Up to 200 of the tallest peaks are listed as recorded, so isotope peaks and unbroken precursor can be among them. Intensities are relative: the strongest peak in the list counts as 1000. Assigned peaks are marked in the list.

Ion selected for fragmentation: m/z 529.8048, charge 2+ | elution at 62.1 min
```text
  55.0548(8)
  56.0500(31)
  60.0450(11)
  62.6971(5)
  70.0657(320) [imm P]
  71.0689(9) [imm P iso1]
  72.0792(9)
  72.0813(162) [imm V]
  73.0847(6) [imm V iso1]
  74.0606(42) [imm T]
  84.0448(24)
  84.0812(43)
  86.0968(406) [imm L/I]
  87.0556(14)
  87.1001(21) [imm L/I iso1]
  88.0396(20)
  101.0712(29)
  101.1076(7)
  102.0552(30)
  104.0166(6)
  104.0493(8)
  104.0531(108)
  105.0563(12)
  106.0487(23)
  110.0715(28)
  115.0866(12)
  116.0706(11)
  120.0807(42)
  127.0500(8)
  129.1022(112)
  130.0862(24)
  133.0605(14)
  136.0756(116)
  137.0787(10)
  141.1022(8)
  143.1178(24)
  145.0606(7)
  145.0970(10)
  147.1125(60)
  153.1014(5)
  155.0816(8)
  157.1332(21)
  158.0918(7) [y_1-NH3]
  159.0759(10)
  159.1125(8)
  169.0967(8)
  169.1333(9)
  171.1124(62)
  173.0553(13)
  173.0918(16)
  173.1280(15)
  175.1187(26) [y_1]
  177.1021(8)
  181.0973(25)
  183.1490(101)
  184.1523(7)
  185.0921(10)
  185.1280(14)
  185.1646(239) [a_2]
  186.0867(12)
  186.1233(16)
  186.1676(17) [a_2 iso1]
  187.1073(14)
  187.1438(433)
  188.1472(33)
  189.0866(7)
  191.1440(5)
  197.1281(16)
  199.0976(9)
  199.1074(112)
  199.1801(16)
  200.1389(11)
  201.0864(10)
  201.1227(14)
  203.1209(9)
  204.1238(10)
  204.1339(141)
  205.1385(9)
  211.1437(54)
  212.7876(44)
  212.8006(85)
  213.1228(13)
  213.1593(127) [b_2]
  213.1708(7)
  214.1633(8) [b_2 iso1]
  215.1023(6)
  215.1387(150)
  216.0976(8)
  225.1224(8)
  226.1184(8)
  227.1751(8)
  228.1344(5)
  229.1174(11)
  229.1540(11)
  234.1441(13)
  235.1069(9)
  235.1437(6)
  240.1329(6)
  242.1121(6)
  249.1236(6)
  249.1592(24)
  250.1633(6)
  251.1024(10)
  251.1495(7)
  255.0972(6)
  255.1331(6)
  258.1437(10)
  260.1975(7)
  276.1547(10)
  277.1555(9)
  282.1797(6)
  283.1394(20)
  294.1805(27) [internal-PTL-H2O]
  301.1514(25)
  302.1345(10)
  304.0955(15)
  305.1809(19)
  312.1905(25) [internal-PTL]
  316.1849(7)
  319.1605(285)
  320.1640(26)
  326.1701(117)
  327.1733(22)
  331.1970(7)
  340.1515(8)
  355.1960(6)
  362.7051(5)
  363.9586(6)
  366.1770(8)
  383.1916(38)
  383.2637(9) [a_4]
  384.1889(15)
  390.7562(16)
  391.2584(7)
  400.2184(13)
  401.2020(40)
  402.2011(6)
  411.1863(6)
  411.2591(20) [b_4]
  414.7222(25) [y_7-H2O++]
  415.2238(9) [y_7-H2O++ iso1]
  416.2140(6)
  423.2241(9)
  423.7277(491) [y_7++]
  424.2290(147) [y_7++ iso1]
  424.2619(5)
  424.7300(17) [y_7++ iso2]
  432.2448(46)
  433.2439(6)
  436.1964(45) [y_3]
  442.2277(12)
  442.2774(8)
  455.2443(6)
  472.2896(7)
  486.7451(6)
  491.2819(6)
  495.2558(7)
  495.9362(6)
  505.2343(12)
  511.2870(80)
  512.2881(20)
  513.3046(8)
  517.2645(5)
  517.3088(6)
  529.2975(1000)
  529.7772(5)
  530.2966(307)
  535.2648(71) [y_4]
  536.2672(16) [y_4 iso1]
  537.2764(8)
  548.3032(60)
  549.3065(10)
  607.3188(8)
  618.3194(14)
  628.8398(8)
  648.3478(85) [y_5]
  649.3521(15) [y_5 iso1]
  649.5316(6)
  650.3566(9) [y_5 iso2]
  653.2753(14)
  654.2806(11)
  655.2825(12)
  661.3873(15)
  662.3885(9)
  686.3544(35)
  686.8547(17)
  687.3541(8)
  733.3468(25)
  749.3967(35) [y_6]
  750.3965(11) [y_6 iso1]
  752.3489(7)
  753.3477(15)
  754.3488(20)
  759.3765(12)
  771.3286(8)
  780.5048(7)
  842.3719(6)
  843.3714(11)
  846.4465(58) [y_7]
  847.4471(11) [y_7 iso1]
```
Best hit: LVPTLVTC(+57.02)R
Confidence: 0.99
PTMs: carbamidomethylation on C8; Calculated monoisotopic mass: 1057.5954 Da; Bond coverage: 6 of 8; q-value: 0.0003; Protein: Glycosyl transferase CAP10 domain-containing protein (CNAG_03735, J9VIJ7); Location: 377-385; Measured neutral mass: 1057.595 Da; Residues whose order the peaks leave open: L1-V2, T7-C8
Probably mixed in: DGMVDDFEK (2+), giving y_1 = 147.1125 | b_2 = 173.0553 | y_2 = 276.1547 | b_3 = 304.0955 | y_3 = 423.2241 | y_5 = 653.2753 | y_6 = 752.3489

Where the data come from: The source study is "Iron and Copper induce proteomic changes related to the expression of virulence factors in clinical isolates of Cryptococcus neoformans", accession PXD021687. The sample comes from Cryptococcus neoformans VNI. Sample details: strain: clinical isolate 2807 (VNI); material: cytoplasmic protein extract of yeast cells; medium: minimal medium. Cleaved with trypsin. The mass spectrometer was Q Exactive HF.